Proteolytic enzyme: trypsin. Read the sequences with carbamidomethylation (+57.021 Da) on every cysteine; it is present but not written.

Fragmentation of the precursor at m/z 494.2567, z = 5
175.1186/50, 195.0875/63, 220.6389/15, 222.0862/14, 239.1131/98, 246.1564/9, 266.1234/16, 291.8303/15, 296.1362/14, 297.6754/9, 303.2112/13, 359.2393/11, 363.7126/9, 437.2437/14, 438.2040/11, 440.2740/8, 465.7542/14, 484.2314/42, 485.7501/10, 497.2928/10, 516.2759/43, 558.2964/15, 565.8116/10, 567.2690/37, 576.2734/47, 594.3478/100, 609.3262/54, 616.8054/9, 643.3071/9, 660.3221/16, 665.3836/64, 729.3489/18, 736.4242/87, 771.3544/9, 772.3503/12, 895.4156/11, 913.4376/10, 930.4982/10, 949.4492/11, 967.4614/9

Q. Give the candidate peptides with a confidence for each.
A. THLDRQESPSVSVTGHAAPGHKR
Confidence: 99%
Other possibilities: nothing close

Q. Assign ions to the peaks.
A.
y1 175.1186
y2 303.2112
y3 440.2740
y3^2 220.6389
y4 497.2928
y5 594.3478
y5^2 297.6754
y6 665.3836
y7 736.4242
y8^2 437.2437
y8^3 291.8303
y9 930.4982
y9^2 465.7542
y10^2 516.2759
y11^2 565.8116
y12^2 609.3262
b2 239.1131
b8 967.4614
b8^2 484.2314
b10^2 576.2734
b8-18 949.4492
b10-18^2 567.2690
b11-18^2 616.8054
b12-18^2 660.3221
int(GH) 195.0875
int(GHA) 266.1234
int(TGH) 296.1362

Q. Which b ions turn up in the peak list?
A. b2, b8 and b10.